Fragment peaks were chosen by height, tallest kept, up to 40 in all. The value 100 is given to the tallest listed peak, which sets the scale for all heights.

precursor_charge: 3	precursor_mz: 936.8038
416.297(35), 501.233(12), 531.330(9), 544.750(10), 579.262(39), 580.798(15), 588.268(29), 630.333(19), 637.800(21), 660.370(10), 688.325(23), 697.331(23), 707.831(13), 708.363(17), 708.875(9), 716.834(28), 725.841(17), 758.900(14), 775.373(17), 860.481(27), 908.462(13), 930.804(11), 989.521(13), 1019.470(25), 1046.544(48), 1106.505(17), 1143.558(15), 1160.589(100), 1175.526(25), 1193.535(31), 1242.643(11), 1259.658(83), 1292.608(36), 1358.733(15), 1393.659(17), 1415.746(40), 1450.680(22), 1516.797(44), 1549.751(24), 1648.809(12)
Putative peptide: NATTRETSSASSVTGVVNGESLEDIRK
Estimated confidence: 0.99
Molecular formula: C113H194N36O47; Mass error: -0.0 ppm; Backbone bonds with an ion: 14 of 26; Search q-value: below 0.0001; Organism: Mus musculus; Observed mass: 2807.390 Da; Order taken from the database: N1-A10, S21-L22, I25-K27
Ion assignments: 416.297 [y3]; 531.330 [y4]; 660.370 [y5]; 860.481 [y7]; 989.521 [y8]; 1046.544 [y9]; 1160.589 [y10]; 580.798 [y10^2+]; 1259.658 [y11]; 630.333 [y11^2+]; 1358.733 [y12]; 1415.746 [y13]; 1516.797 [y14]; 758.900 [y14^2+]; 1019.470 [b10]; 1106.505 [b11]; 1193.535 [b12]; 1292.608 [b13]; 1393.659 [b14]; 697.331 [b14^2+]; 1450.680 [b15]; 725.841 [b15^2+]; 1549.751 [b16]; 775.373 [b16^2+]; 1648.809 [b17]; 1143.558 [y10-17]; 1242.643 [y11-17]; 501.233 [b10-18^2+]; 544.750 [b11-18^2+]; 1175.526 [b12-18]; 588.268 [b12-18^2+]; 637.800 [b13-18^2+]; 688.325 [b14-18^2+]; 716.834 [b15-18^2+]; 930.804 [p-18^3+]

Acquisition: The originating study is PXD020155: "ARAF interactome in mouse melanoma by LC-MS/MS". Origin (species): Mus musculus. Recorded for this sample: strain: NRAS-mutated mouse melanoma cells; material: cultured melanoma cells; medium: HAM F-12 with 10% fetal bovine serum; extract: anti-ARAF immunoprecipitation, on-bead tryptic digest. Enzyme used for proteolysis: trypsin. The instrument in this experiment was Q Exactive HF-X; ions were fragmented by HCD.